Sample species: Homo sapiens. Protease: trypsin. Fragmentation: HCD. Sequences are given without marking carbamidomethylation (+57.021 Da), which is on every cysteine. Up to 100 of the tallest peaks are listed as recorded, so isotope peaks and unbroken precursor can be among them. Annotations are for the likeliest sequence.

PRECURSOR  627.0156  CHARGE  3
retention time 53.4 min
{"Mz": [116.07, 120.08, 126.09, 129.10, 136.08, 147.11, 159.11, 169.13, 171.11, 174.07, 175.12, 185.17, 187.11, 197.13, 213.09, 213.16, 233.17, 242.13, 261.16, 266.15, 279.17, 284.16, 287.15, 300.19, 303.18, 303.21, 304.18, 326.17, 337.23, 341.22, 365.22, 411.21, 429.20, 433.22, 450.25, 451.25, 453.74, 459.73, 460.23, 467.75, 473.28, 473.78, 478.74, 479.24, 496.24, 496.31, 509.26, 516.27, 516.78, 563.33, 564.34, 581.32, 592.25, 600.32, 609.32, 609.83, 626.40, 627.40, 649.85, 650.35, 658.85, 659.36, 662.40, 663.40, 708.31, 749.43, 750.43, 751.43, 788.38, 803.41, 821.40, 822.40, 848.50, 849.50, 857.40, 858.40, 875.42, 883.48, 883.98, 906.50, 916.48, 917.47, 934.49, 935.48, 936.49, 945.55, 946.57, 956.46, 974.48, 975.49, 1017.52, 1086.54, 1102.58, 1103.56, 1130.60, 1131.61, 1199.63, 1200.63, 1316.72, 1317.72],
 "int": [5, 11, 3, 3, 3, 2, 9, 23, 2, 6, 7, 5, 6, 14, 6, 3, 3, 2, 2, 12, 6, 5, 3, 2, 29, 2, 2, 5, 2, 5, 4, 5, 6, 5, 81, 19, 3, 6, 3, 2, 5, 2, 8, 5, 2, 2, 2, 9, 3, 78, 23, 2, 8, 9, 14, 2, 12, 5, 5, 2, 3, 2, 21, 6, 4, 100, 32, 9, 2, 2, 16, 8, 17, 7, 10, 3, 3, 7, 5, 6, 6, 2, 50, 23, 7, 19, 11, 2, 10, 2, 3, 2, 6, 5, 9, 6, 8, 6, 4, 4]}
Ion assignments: y1 175.12 | y3 303.18 | y4 450.25 | y5 563.33 | y6 662.40 | y7 749.43 | y8 848.50 | y9 945.55 | y9^2+ 473.28 | b3 341.22 | b3^2+ 171.11 | b5 609.32 | b7 821.40 | b7^2+ 411.21 | b8 934.49 | b8^2+ 467.75 | b9^2+ 516.27 | b10 1130.60 | b12 1316.72 | b12^2+ 658.85 | y4-NH3 433.22 | b8-H2O 916.48 | b11-H2O 1199.63 | b11-H2O^2+ 600.32 | b12-H2O^2+ 649.85 | a5 581.32 | a8 906.50 | int(VS-CO) 159.11 | int(PV-CO) 169.13 | int(VI-CO) 185.17 | int(VS) 187.11 | int(PV) 197.13 | int(PD) 213.09 | int(VI) 213.16 | int(IF-CO) 233.17 | int(IF) 261.16 | int(PVS-H2O) 266.15 | int(PVS) 284.16 | int(SVI) 300.19 | int(PDI) 326.17 | int(PVSVI) 496.31 | imm(F) 120.08 | y3 iso1 304.18 | y4 iso1 451.25 | y9^2+ iso1 473.78 | y5 iso1 564.34 | b12-H2O^2+ iso1 650.35 | b12^2+ iso1 659.36 | y6 iso1 663.40 | y7 iso1 750.43 | y7 iso2 751.43 | b7 iso1 822.40 | y8 iso1 849.50 | b8-H2O iso1 917.47 | b8 iso1 935.48 | b8 iso2 936.49 | b10 iso1 1131.61 | b11-H2O iso1 1200.63 | b12 iso1 1317.72
Candidate sequences:
1) (+42.01)-IGKMHPDIPVSVIFGAR	80%
2) IGK(+42.01)MHPDIPVSVIFGAR	15%
Positional isomers that this scan does not fully resolve.
From protein: 1-acylglycerol-3-phosphate O-acyltransferase ABHD5 (ABHD5, Q8WTS1)
Residues: 281-297